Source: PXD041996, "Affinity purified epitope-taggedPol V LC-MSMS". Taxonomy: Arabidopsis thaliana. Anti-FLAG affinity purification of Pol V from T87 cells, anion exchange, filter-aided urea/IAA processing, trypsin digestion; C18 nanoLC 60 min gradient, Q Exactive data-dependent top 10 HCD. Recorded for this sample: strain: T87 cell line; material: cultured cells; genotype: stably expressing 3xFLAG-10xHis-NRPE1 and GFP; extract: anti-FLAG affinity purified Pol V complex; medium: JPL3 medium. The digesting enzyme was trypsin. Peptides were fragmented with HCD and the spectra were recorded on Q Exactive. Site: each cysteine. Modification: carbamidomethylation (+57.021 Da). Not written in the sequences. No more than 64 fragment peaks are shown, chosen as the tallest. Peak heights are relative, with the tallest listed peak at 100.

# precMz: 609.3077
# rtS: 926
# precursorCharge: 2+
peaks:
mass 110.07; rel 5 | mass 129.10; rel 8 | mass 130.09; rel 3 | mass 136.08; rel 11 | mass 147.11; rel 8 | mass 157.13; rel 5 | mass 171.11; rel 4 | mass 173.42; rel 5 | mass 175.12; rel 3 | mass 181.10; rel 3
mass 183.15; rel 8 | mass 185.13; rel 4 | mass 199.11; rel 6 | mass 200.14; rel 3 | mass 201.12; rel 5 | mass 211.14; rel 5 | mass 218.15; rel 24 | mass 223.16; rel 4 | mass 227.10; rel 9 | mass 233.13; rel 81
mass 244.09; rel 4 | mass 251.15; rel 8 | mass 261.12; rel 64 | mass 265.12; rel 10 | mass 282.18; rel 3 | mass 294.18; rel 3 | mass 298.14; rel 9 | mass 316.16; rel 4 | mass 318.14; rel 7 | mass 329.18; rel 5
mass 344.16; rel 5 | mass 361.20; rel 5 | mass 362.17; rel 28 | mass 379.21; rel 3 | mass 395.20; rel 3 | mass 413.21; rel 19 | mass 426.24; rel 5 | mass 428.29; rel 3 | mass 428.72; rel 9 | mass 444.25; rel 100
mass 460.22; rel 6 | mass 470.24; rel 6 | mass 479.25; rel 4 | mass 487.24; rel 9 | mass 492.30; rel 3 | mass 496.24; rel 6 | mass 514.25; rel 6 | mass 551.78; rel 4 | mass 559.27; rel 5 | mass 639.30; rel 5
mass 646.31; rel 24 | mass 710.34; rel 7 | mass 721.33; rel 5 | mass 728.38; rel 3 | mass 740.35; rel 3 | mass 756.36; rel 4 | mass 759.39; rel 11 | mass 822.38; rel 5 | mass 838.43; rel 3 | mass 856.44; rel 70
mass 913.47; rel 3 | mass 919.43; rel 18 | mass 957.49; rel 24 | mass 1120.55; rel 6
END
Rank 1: PYTPISDPEAK
Posterior probability: 0.99
Modified residues: none; Chemical formula: C55H84N12O19; Monoisotopic mass: 1216.5976 Da; Share of listed intensity explained: 80%; Backbone bonds with an ion: 9 of 10; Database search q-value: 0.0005; Species: Arabidopsis thaliana; Order not fixed by the main ion series: P8-E9
Peak identities: [(129.10, "y1-H2O"), (130.09, "y1-NH3"), (136.08, "Y immonium"), (147.11, "y1"), (171.11, "internal TP-CO"), (181.10, "internal TP-H2O"), (183.15, "internal PI-CO"), (199.11, "internal TP"), (200.14, "y2-H2O"), (201.12, "y2-NH3"), (211.14, "internal PI"), (218.15, "y2"), (227.10, "internal PE"), (233.13, "a2"), (261.12, "b2"), (265.12, "internal YT"), (298.14, "internal PEA"), (329.18, "y3-H2O"), (344.16, "b3-H2O"), (362.17, "b3"), (413.21, "internal PISD"), (426.24, "y4-H2O"), (428.72, "y8 2+"), (444.25, "y4"), (470.24, "y9-H2O 2+"), (479.25, "y9 2+"), (551.78, "y10-H2O 2+"), (559.27, "y5"), (639.30, "internal PISDPE"), (646.31, "y6"), (756.36, "b7-H2O"), (759.39, "y7"), (838.43, "y8-H2O"), (856.44, "y8"), (957.49, "y9"), (1120.55, "y10")]